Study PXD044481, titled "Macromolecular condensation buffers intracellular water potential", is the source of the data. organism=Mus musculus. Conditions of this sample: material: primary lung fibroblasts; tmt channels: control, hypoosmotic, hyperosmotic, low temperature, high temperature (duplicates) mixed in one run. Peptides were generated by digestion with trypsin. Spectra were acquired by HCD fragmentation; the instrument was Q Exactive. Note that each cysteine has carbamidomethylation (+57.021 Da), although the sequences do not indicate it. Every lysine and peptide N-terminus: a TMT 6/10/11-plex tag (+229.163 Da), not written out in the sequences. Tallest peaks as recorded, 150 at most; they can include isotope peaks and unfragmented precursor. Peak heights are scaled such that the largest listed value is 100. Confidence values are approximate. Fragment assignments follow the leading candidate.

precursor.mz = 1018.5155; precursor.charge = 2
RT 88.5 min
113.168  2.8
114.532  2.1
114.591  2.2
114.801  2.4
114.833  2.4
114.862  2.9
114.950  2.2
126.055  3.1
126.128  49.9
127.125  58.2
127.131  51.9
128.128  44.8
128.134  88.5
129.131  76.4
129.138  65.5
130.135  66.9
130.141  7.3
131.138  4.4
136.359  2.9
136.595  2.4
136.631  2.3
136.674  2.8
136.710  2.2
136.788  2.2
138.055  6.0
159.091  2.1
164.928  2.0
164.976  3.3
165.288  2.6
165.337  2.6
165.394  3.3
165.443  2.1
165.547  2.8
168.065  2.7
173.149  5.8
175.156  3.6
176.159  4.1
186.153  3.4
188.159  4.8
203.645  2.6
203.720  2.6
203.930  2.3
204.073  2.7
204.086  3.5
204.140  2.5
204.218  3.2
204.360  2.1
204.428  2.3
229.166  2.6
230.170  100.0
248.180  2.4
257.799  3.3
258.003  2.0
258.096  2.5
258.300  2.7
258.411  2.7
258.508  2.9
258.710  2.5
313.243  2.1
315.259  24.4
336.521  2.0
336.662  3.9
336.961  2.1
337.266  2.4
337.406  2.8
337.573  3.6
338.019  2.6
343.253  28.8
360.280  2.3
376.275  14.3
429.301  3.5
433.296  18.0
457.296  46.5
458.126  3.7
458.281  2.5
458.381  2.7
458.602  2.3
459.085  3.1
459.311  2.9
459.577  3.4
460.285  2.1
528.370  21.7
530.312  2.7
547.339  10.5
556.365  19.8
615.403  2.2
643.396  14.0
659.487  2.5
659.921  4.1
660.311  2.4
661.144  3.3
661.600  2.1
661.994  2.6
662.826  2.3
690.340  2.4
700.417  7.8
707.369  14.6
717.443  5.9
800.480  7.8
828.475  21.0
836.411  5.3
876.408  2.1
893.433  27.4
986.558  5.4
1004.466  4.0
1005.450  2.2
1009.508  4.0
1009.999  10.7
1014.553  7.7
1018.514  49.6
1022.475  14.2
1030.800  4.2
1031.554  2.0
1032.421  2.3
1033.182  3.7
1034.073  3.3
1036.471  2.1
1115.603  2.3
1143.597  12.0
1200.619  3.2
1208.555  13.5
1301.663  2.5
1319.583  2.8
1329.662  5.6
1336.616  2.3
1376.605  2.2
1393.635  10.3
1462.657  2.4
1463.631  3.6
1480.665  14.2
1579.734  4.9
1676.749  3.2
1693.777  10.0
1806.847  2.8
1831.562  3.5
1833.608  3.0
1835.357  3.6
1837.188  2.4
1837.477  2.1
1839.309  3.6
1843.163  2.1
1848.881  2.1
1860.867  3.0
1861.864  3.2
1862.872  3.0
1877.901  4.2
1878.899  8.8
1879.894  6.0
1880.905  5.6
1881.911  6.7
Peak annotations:
126.128 → tag reporter
127.125 → tag reporter
127.131 → tag reporter
128.128 → tag reporter
128.134 → tag reporter
129.131 → tag reporter
129.138 → tag reporter
130.135 → tag reporter
130.141 → tag reporter
131.138 → tag reporter
159.091 → W immonium
230.170 → cleaved tag
315.259 → a(1)
343.253 → b(1)
376.275 → y(1)
429.301 → a(2)
433.296 → y(2)
457.296 → b(2)
528.370 → a(3)
530.312 → y(3)-NH3
547.339 → y(3)
556.365 → b(3)
615.403 → a(4)
643.396 → b(4)
690.340 → y(4)-NH3
700.417 → b(5)
707.369 → y(4)
800.480 → a(6)
828.475 → b(6)
836.411 → y(5)
876.408 → y(6)-NH3
893.433 → y(6)
986.558 → a(7)
1004.466 → y(7)-H2O
1005.450 → y(7)-NH3
1009.508 → precursor-H2O++
1009.999 → precursor-NH3++
1014.553 → b(7)
1018.514 → precursor++
1022.475 → y(7)
1115.603 → a(8)
1143.597 → b(8)
1200.619 → b(9)
1208.555 → y(8)
1301.663 → a(10)
1319.583 → y(9)-NH3
1329.662 → b(10)
1336.616 → y(9)
1376.605 → y(10)-NH3
1393.635 → y(10)
1462.657 → y(11)-H2O
1463.631 → y(11)-NH3
1480.665 → y(11)
1579.734 → y(12)
1676.749 → y(13)-NH3
1693.777 → y(13)
Putative peptide: INVSGQWEGECNGK [high]
PTMs: only the fixed ones; Share of listed intensity explained: 79%; Bond coverage: 13 of 13; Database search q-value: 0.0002; Protein: Adapter molecule crk (Crk, Q64010); Protein positions: 269-282; Precursor neutral mass: 2035.016 Da; Stretches of unproven order: none